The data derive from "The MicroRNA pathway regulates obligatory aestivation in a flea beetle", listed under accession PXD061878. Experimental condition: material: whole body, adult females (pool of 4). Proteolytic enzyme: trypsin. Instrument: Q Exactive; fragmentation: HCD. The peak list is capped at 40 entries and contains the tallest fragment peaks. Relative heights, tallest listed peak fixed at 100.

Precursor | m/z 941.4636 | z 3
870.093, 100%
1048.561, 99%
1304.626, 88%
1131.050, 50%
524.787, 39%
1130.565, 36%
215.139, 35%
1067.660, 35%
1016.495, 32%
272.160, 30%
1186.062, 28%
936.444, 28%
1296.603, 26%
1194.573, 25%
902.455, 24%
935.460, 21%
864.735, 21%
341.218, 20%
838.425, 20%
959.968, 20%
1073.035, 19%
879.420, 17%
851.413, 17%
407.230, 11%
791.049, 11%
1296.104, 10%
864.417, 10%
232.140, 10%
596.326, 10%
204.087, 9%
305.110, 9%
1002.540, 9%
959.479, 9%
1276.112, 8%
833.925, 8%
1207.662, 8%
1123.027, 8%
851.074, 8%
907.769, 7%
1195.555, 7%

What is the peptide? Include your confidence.
TIGYQDINNHAC[Carbamidomethyl]TTGKPINQGGIHGR
Estimated confidence: 0.99

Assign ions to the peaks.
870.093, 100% [unknown]
1048.561, 99% [y10]
1304.626, 88% [y24^2]
1131.050, 50% [unknown]
524.787, 39% [y10^2]
1130.565, 36% [y21^2]
215.139, 35% [b2]
1067.660, 35% [unknown]
1016.495, 32% [y19^2]
272.160, 30% [b3]
1186.062, 28% [y22-17^2]
936.444, 28% [b17^2]
1296.603, 26% [unknown]
1194.573, 25% [y22^2]
902.455, 24% [y17^2]
935.460, 21% [prec-18^3]
864.735, 21% [unknown]
341.218, 20% [unknown]
838.425, 20% [y8]
959.968, 20% [unknown]
1073.035, 19% [y20^2]
879.420, 17% [unknown]
851.413, 17% [y23^3 13C]
407.230, 11% [unknown]
791.049, 11% [unknown]
1296.104, 10% [unknown]
864.417, 10% [unknown]
232.140, 10% [y2]
596.326, 10% [y6]
204.087, 9% [unknown]
305.110, 9% [unknown]
1002.540, 9% [unknown]
959.479, 9% [y18^2]
1276.112, 8% [y23^2]
833.925, 8% [y16^2]
1207.662, 8% [unknown]
1123.027, 8% [unknown]
851.074, 8% [y23^3]
907.769, 7% [unknown]
1195.555, 7% [unknown]